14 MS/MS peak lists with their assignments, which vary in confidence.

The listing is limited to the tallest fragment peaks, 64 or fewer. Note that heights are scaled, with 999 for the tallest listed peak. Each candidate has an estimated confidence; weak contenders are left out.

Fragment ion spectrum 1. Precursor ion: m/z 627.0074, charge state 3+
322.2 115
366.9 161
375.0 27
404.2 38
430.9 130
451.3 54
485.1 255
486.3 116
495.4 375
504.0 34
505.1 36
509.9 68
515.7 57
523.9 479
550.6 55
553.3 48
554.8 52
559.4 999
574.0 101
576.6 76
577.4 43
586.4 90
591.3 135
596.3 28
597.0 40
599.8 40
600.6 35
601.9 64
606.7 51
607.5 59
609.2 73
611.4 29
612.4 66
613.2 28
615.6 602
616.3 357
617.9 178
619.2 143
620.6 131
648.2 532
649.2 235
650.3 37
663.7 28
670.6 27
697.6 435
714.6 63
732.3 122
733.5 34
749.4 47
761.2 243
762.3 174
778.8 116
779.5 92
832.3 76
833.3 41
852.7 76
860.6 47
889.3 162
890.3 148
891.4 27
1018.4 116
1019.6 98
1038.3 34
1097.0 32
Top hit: [TMTpro]-VTNLQEGAIYYFR via the M+1 peak - 99%
Elemental formula: C81[13C]7H133N19[15N]2O24
Calculated mass: 1877.0008 Da
Protein: Titin (TTN, Q8WZ42)
Labelled peaks:
y2	322.2
b1	404.2
y3	485.1
b6^2+	495.4
b7^2+	523.9
b8^2+	559.4
y9^2+	574.0
a3	591.3
b9^2+	615.6
b3	619.2
p-H2O^3+	620.6
y4	648.2
y4 iso1	649.2
b10^2+	697.6
b4	732.3
b4 iso1	733.5
y5	761.2
b11^2+	778.8
y6	832.3
y6 iso1	833.3
y7	889.3
y8	1018.4

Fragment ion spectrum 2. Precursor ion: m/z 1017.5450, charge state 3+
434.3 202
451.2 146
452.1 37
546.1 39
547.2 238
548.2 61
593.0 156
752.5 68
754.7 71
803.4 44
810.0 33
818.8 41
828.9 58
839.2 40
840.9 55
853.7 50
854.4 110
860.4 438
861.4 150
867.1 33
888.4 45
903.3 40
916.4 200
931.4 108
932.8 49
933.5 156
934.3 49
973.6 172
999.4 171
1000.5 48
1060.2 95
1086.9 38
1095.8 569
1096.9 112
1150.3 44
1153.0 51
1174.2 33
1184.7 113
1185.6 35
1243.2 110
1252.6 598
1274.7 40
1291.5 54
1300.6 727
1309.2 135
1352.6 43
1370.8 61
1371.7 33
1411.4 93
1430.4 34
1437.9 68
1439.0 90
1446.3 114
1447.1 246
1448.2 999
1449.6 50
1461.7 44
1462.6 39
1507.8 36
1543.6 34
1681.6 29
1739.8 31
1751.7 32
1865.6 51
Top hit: [TMTpro]-EIPTDAPWEAQHADK[TMTpro]WDK[TMTpro] via the M+1 peak - 65%; or [TMTpro]-EIPTDAPWEAQ[Deamidated]HADK[TMTpro]WDK[TMTpro] - 35%
Either deamidation, or the instrument picked a heavier isotope.
Protein: Amine oxidase [flavin-containing] A (MAOA, P21397)
Labelled peaks (top candidate):
b1 or y1-NH3	434.3
y1	451.2
y1 iso1	452.1
b2	547.2
y4^2+	593.0
y3	752.5
b12^2+	840.9
y9^2+	854.4
b5	860.4
b5 iso1	861.4
b6	931.4
b14^2+	933.5
y12^2+	1060.2
y13^2+	1095.8
y14^2+	1153.0
y4	1184.7
y4 iso1	1185.6
y16^2+	1252.6
b17^2+	1300.6
y17^2+	1309.2
y6-H2O	1352.6
y6	1370.8
y6 iso1	1371.7
y7	1507.8

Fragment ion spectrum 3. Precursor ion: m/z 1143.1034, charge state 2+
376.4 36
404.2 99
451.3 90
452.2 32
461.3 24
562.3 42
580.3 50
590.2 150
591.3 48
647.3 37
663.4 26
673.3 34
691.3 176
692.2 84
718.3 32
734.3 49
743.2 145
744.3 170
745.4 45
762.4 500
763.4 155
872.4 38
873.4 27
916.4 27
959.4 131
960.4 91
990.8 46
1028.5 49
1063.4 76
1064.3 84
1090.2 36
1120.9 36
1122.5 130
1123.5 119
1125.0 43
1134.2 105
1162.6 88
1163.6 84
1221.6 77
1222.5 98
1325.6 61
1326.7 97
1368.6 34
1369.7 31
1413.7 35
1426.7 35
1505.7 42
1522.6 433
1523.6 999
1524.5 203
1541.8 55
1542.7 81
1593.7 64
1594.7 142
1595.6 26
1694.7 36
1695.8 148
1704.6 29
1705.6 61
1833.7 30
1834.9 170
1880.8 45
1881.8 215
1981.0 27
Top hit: [TMTpro]-VGETAPGFVYSEYEK[TMTpro] via the M+1 peak - 99%
Elemental formula: C93[13C]14H160N18[15N]4O32
Calculated mass: 2283.1920 Da
Protein: Titin (TTN, Q8WZ42)
Labelled peaks:
b1	404.2
y1	451.3
y1 iso1	452.2
b2	461.3
y2	580.3
b3	590.2
b3 iso1	591.3
a4	663.4
b4-H2O	673.3
b4	691.3
b4 iso1	692.2
a5	734.3
y3	743.2
b5-H2O	744.3
b5-H2O iso1	745.4
b5	762.4
b5 iso1	763.4
y4	872.4
y4 iso1	873.4
b7	916.4
y5	959.4
y5 iso1	960.4
b8	1063.4
y6	1122.5
b9	1162.6
y7	1221.6
b10	1325.6
y8	1368.6
y8 iso1	1369.7
y10-NH3	1505.7
y10	1522.6
b12-H2O	1523.6
b12-H2O iso1	1524.5
b12	1541.8
y11	1593.7
y12	1694.7
b13	1704.6
b14	1833.7
y14	1880.8

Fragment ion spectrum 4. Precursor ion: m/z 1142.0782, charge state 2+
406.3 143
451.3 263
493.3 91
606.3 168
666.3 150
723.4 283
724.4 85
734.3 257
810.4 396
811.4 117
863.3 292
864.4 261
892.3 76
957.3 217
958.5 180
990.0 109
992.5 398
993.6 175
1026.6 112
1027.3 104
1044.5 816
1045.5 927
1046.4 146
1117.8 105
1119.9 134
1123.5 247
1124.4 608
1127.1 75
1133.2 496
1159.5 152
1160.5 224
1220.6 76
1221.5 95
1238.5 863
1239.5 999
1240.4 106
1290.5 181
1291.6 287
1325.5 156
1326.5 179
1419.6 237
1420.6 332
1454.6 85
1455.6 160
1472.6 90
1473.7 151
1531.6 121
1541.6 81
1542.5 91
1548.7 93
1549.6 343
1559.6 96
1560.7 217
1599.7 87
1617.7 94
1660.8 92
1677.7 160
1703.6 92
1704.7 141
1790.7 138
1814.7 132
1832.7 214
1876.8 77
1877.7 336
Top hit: [TMTpro]-TSLQEEMDSFSGSQK[TMTpro] via the M+1 peak - 99%
Elemental formula: C84[13C]14H158N20[15N]4O35S
Calculated mass: 2281.1393 Da
Protein: Titin (TTN, Q8WZ42)
Labelled peaks:
b1	406.3
y1	451.3
b2	493.3
b3	606.3
y3	666.3
y4	723.4
y4 iso1	724.4
b4	734.3
y5	810.4
y5 iso1	811.4
b5	863.3
b6	992.5
b6 iso1	993.6
y7-H2O	1026.6
y7	1044.5
b7	1123.5
y8	1159.5
b8-H2O	1220.6
b8-NH3	1221.5
b8	1238.5
y9	1290.5
b9	1325.5
y10	1419.6
b10-H2O	1454.6
b10-NH3	1455.6
b10	1472.6
y11-NH3 or a11	1531.6
b11-H2O	1541.6
b11-H2O iso1	1542.5
y11	1548.7
b11	1559.6
b13	1703.6
b14-NH3	1814.7
y14	1876.8

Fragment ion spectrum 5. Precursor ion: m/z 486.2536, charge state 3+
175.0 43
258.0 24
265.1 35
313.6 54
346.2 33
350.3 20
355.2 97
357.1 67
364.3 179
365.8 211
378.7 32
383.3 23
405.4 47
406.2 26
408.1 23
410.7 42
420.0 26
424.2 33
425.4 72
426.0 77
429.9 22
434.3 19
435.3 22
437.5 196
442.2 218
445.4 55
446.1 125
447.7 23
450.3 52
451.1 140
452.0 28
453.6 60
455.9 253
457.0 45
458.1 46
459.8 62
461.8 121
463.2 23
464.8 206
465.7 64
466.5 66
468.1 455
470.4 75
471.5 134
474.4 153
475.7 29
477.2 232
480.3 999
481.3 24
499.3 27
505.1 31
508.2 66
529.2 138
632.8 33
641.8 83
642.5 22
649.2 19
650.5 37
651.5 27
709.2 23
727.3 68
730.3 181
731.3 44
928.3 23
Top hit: [TMTpro]-HSPTPQQSN[Deamidated]R - 70%; or [TMTpro]-HSPTPQQ[Deamidated]SNR - 15%; or [TMTpro]-HSPTPQ[Deamidated]QSNR - 5%
Localization is not certain.
Protein: Serine/arginine repetitive matrix protein 1 (SRRM1, Q8IYB3)
Labelled peaks (top candidate):
y1	175.0
b4^2+	364.3
y6^2+	365.8
b1	442.2
y8-H2O^2+	455.9
y8^2+	464.8
b6-H2O^2+ or b6-NH3^2+	468.1
b6^2+	477.2
p-H2O^3+	480.3
y4	505.1
y9^2+	508.2
b2	529.2
b9^2+	641.8
b4	727.3
y6	730.3
y6 iso1	731.3
y8	928.3

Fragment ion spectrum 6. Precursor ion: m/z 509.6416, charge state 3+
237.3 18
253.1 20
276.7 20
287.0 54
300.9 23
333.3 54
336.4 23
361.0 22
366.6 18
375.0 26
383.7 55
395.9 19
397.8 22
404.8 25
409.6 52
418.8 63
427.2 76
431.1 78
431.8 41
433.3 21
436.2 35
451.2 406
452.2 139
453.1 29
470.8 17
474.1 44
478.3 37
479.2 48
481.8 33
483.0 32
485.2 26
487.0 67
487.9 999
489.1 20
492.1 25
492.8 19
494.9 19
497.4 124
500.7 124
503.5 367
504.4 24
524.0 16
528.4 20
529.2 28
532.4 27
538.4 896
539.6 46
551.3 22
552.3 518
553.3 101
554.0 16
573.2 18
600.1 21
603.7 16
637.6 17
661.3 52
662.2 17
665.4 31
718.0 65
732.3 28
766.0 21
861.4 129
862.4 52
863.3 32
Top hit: [TMTpro]-QEVAEITK[TMTpro] via the M+1 peak - 99%
Elemental formula: C55[13C]14H118N12[15N]4O21
Calculated mass: 1524.9009 Da
Protein: Telethonin (TCAP, O15273)
Labelled peaks:
y4^2+	397.8
y1	451.2
y1 iso1	452.2
b6^2+	487.9
p-H2O^3+	503.5
b7^2+	538.4
y2	552.3
y2 iso1	553.3
b3	661.3
b3 iso1	662.2
y3	665.4
b4	732.3
b5	861.4
b5 iso1	862.4

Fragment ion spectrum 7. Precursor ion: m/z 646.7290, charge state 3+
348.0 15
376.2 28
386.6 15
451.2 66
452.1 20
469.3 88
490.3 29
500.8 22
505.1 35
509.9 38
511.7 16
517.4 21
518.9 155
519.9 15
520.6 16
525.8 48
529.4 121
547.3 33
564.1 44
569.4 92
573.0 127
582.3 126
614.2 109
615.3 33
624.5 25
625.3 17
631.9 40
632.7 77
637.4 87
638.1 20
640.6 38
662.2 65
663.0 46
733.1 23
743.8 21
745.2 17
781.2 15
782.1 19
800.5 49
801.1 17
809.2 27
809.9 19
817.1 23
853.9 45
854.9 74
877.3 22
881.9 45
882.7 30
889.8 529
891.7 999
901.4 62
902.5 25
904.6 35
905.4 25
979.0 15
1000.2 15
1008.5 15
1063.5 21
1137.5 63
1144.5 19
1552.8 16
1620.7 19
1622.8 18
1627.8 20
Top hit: [TMTpro]-AK[TMTpro]EVTWYK[TMTpro] via the M+1 peak - 99%
Elemental formula: C73[13C]21H148N14[15N]6O22
Calculated mass: 1936.1604 Da
Protein: Titin (TTN, Q8WZ42)
Labelled peaks:
b1	376.2
b3^2+	469.3
y5^2+	500.8
b4^2+	518.9
b5^2+	569.4
y2	614.2
y2 iso1	615.3
b6^2+	662.2
b7^2+	743.8
y3	800.5
y4	901.4
y4 iso1	902.5
b5	1137.5

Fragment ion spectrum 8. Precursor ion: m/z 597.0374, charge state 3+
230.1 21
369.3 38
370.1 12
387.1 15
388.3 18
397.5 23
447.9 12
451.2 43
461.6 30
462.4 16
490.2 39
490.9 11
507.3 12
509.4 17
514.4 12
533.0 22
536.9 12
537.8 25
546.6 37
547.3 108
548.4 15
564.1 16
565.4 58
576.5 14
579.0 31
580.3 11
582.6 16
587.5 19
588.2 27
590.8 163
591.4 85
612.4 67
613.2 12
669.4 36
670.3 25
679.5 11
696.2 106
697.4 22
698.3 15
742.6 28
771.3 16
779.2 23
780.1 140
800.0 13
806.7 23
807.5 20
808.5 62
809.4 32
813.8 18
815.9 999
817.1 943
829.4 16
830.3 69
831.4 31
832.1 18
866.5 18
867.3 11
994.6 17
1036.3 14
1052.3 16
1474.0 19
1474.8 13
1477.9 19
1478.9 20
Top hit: [TMTpro]-K[TMTpro]GQGIMNK[TMTpro] via the M+1 peak - 90%
Elemental formula: C60[13C]21H141N15[15N]6O20S
Calculated mass: 1787.0909 Da
Protein: Nebulette (NEBL, O76041)
Labelled peaks:
b1^2+	369.3
y1	451.2
b3^2+	461.6
b4^2+	490.2
b5-H2O^2+	537.8
y2-H2O or b5^2+	547.3
y2	565.4
p-H2O^3+	590.8
b6^2+	612.4
b7^2+	669.4
y3	696.2
y3 iso1	697.4

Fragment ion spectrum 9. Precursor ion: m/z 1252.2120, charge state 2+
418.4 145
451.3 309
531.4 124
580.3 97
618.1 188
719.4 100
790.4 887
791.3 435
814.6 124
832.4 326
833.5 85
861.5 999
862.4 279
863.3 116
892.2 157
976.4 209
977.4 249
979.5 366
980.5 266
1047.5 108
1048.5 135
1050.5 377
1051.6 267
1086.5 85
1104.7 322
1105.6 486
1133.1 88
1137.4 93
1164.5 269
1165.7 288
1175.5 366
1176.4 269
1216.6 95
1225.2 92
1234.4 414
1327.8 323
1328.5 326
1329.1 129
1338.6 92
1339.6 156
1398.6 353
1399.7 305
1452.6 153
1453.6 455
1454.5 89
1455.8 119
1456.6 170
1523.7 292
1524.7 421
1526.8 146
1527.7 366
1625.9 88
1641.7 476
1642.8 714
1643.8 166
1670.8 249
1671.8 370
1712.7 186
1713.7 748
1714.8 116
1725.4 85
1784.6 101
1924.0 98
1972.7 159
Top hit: [TMTpro]-LLSTLFANYAGADAPIEK[TMTpro] via the M+1 peak - 98%
Elemental formula: C103[13C]14H186N22[15N]4O33
Calculated mass: 2501.4027 Da
Protein: Myosin-7 (MYH7, P12883)
Labelled peaks:
b1	418.4
y1	451.3
b2	531.4
y2	580.3
b4	719.4
y4	790.4
y4 iso1	791.3
b5	832.4
b5 iso1	833.5
y5	861.5
y5 iso1	862.4
y6	976.4
y16-H2O^2+	977.4
b6	979.5
b6 iso1	980.5
y7	1047.5
b7	1050.5
b7 iso1	1051.6
y8-H2O	1086.5
y8	1104.7
b8	1164.5
y9	1175.5
y9 iso1	1176.4
y10	1338.6
b10	1398.6
b10 iso1	1399.7
y11	1452.6
b11	1455.8
y12	1523.7
b12	1526.8
b13	1641.7
y13	1670.8
b14	1712.7

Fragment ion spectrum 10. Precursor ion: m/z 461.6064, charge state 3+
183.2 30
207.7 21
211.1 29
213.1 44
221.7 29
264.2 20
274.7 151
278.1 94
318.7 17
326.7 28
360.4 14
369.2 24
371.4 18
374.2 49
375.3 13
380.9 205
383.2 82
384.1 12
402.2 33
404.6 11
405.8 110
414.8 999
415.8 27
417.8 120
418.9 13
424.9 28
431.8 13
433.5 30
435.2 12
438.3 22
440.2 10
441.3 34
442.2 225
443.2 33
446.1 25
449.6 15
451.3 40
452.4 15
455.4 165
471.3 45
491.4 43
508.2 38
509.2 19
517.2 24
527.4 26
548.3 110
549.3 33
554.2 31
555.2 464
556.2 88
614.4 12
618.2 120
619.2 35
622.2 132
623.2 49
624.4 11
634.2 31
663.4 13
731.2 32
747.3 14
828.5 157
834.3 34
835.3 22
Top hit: [TMTpro]-HLPLTN[Deamidated]NIR - 98%
Elemental formula: C55[13C]7H104N16[15N]2O17
Calculated mass: 1381.8002 Da
Protein: Titin (TTN, Q8WZ42)
Labelled peaks:
b2^2+	278.1
b4^2+	383.2
y3	402.2
y7-H2O^2+	405.8
y7^2+	414.8
b1	442.2
b1 iso1	443.2
y8^2+	471.3
b6^2+	491.4
y4	517.2
a2	527.4
b7^2+	548.3
b2	555.2
b2 iso1	556.2
y5	618.2
y5 iso1	619.2
y6	731.2
y7	828.5

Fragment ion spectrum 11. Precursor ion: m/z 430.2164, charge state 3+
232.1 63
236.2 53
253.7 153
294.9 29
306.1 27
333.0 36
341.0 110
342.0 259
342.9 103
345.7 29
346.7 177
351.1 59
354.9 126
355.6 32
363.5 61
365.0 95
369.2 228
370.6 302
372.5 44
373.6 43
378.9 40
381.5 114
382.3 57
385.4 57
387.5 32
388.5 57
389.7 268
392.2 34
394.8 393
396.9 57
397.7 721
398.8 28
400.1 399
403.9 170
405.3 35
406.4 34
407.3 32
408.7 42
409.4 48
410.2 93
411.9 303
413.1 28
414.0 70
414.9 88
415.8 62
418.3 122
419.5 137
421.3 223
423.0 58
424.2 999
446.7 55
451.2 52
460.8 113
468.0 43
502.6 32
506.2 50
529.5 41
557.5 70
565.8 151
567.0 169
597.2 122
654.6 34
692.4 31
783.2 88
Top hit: [TMTpro]-YEGEHHGR - 99%
Elemental formula: C49[13C]7H82N16[15N]2O17
Calculated mass: 1287.6281 Da
Labelled peaks:
y2	232.1
y4^2+	253.7
y6^2+	346.7
y3	369.2
p-H2O^3+	424.2
b5^2+	460.8
y4	506.2
b2	597.2
y6	692.4
b4	783.2

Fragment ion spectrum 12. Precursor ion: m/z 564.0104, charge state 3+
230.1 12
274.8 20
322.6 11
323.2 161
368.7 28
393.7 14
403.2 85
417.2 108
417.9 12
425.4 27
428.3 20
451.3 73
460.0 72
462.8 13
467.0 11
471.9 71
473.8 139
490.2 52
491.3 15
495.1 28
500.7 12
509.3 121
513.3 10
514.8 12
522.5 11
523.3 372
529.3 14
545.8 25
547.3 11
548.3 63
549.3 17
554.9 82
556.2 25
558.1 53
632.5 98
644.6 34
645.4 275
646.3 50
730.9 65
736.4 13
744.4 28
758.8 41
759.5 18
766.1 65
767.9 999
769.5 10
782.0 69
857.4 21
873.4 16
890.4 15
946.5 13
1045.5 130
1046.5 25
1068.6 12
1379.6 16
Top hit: [TMTpro]-EPSGTRLPPK[TMTpro] - 60%; or other - 40%
Labelled peaks:
y2^2+	274.8
y3^2+	323.2
y1	451.3
b7^2+	523.3
y2	548.3
y2 iso1	549.3
p-H2O^3+	558.1
y3	645.4
y3 iso1	646.3
b7	1045.5
b7 iso1	1046.5

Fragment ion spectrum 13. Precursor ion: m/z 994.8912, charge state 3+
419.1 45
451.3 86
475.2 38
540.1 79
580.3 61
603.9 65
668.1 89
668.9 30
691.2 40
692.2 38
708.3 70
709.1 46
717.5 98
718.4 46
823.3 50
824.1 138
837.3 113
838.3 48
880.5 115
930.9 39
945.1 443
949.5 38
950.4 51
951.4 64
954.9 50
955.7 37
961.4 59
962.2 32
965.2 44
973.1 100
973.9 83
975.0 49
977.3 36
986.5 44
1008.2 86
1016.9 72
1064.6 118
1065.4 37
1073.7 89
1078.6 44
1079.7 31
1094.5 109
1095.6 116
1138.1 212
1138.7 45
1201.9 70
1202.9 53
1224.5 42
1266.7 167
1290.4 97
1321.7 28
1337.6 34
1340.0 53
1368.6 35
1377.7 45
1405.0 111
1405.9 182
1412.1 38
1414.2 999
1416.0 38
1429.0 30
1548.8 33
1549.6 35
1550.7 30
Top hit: [TMTpro]-VK[TMTpro]LEQQ[Ammonia-loss]VDDLEGSLEQEK[TMTpro] - 25%; or [TMTpro]-VK[TMTpro]LEQ[Ammonia-loss]QVDDLEGSLEQEK[TMTpro] - 5%; or other - 70%
Localization is not certain.
Labelled peaks (top candidate):
y1	451.3
y2	580.3
y3	708.3
y10-H2O^2+	717.5
b9^2+	824.1
y4	837.3
y4 iso1	838.3
b11^2+	945.1
b3	949.5
y5	950.4
b13-H2O^2+	1008.2
b14-H2O^2+	1064.6
b14^2+	1073.7
b4	1078.6
b4 iso1	1079.7
y7	1094.5
b15^2+	1138.1
b17^2+	1266.7
y17^2+	1290.4

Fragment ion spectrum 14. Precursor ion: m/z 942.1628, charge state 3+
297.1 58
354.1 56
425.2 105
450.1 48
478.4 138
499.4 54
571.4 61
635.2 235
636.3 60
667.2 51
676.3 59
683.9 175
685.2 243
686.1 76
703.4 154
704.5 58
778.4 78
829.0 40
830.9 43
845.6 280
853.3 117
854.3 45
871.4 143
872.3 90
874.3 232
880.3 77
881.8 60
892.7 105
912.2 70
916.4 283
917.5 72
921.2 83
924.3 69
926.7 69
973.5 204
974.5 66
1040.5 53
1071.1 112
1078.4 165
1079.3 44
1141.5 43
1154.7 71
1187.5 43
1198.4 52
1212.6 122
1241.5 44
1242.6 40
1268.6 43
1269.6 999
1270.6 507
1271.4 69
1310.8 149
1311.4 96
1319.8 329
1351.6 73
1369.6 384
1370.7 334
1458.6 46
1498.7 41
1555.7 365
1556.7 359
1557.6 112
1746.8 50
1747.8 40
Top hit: [TMTpro]-GVSSPIAGPAQPPPWPQPAPWSQPA - 90%
Elemental formula: C126[13C]7H195N31[15N]2O35
Calculated mass: 2823.4669 Da
Protein: Synaptopodin-2 (SYNPO2, Q9UMS6)
Labelled peaks:
y3-H2O	297.1
b4	635.2
b4 iso1	636.3
y6-H2O	667.2
b12^2+	683.9
y6	685.2
y6 iso1	686.1
b6	845.6
y8	853.3
y8 iso1	854.3
b15^2+	874.3
b7	916.4
b7 iso1	917.5
b8	973.5
b8 iso1	974.5
y10	1078.4
y10 iso1	1079.3
b10	1141.5
b21^2+	1212.6
b11	1269.6
b11 iso1	1270.6
b23-H2O^2+	1310.8
b23^2+	1319.8
y13	1458.6
y14	1555.7
y14 iso1	1556.7
b15	1746.8
b15 iso1	1747.8

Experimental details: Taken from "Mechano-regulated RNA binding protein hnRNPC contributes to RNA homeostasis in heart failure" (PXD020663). The biological source of the sample is Homo sapiens. Protein cleavage by trypsin. Acquisition: CID on Orbitrap Fusion Lumos. Fragment tolerance: 0.5 m/z.